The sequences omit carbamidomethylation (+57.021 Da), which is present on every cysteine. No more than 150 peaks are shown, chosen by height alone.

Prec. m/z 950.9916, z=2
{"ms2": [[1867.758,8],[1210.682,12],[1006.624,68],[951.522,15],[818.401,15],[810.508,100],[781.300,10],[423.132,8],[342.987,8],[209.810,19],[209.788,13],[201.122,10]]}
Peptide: ELTEAM(ox)GM(ox)PVPPALLTAK
Assignment confidence: possible
Not ruled out: nothing close
Labelled peaks:
  201.122 y(2)-NH3
  810.508 y(8)
  1006.624 y(10)
  1210.682 y(12)

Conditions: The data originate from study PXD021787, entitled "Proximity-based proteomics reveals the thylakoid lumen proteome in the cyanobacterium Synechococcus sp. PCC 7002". Species in the dataset: Synechococcus sp. and Picosynechococcus sp. PCC 7002. The sample: strain: PCC 7002; material: cells; medium: A+ medium, 37 °C, continuous light; treatment: biotin-phenol 2.5 mM 30 min then H2O2 10 mM 1 min (APEX2 labelling); extract: streptavidin enrichment of biotinylated proteins, on-bead trypsin digest. Cleaved with trypsin. Acquisition was done on Q Exactive HF-X. Fragments with a clear isotope pattern were recalculated as singly charged ions.